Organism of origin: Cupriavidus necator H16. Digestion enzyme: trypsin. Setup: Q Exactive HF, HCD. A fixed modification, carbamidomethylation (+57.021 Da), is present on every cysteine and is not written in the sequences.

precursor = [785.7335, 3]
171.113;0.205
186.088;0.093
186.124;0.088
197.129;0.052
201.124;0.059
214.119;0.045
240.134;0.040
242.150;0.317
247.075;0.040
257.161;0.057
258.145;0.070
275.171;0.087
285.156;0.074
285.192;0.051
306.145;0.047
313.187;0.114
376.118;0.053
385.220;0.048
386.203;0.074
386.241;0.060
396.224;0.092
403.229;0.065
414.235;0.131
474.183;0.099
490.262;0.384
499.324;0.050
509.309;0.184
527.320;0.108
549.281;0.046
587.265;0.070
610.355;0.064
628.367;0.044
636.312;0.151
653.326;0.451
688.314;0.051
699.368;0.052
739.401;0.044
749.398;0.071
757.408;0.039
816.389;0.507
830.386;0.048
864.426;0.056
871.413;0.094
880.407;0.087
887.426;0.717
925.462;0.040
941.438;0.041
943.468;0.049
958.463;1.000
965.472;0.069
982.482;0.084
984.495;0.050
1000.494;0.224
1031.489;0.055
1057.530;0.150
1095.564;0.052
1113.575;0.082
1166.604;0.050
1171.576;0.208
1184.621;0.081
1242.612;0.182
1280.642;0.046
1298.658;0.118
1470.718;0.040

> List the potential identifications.
GIAATLTEQDIANVAAYYSQQK
Probability correct: 0.99
Runners-up: nothing close

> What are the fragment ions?
m/z 275.171: y2
m/z 403.229: y3
m/z 490.262: y4
m/z 653.326: y5
m/z 816.389: y6
m/z 887.426: y7
m/z 958.463: y8
m/z 1057.530: y9
m/z 1171.576: y10
m/z 1242.612: y11
m/z 1470.718: y13
m/z 171.113: b2
m/z 242.150: b3
m/z 313.187: b4
m/z 414.235: b5
m/z 527.320: b6
m/z 628.367: b7
m/z 757.408: b8
m/z 1000.494: b10
m/z 1113.575: b11
m/z 1184.621: b12
m/z 1298.658: b13
m/z 257.161: y2-H2O
m/z 258.145: y2-NH3
m/z 385.220: y3-H2O
m/z 386.203: y3-NH3
m/z 941.438: y8-NH3
m/z 396.224: b5-H2O
m/z 509.309: b6-H2O
m/z 610.355: b7-H2O
m/z 739.401: b8-H2O
m/z 982.482: b10-H2O
m/z 1095.564: b11-H2O
m/z 1166.604: b12-H2O
m/z 1280.642: b13-H2O
m/z 285.192: a4
m/z 386.241: a5
m/z 499.324: a6
m/z 186.088: int. AN
m/z 186.124: int. NV-CO
m/z 214.119: int. NV
m/z 285.156: int. ANV
m/z 306.145: int. AAY
m/z 474.183: int. TEQD
Probably mixed in: MDELGVTNHPNLHLVEFDLTDLSTCIR [z=4] - b2 247.075, b3 376.118, y4 549.281, y5 636.312, y6 749.398, y7 864.426, y8 965.472